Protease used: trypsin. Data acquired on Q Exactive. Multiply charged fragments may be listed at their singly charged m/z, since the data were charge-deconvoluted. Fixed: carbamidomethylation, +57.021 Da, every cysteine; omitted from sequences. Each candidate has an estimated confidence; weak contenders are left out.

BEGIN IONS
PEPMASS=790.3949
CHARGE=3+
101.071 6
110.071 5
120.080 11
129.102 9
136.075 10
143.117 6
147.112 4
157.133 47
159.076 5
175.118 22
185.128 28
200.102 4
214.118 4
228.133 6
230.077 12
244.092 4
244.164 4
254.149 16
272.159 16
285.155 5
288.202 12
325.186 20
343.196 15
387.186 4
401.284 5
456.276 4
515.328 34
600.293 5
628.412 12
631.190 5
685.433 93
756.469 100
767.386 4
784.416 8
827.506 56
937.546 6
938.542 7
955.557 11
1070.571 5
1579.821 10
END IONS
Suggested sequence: AISALDNVNGDNDDQAAGINILR - 99%
Modified residues: none | Precursor error: +0.4 ppm | Backbone bonds with an ion: 14 of 22 | Measured neutral mass: 2368.163 Da | Order not fixed by the main ion series: A1-I2, D6-V8, N9-D14
Annotation: 101.071 -> imm Q, 157.133 -> a2, 159.076 -> internal SA, 175.118 -> y1, 185.128 -> b2, 200.102 -> internal QA, 214.118 -> internal NV, 228.133 -> internal IN, 230.077 -> internal DN, 244.092 -> internal DQ, 244.164 -> a3, 254.149 -> b3-H2O, 272.159 -> b3, 285.155 -> internal GIN, 288.202 -> y2, 325.186 -> b4-H2O, 343.196 -> b4, 387.186 -> internal SALD, 401.284 -> y3, 456.276 -> b5, 515.328 -> y4, 628.412 -> y5, 685.433 -> y6, 756.469 -> y7, 767.386 -> b8-NH3, 784.416 -> b8, 827.506 -> y8, 938.542 -> y9-NH3, 955.557 -> y9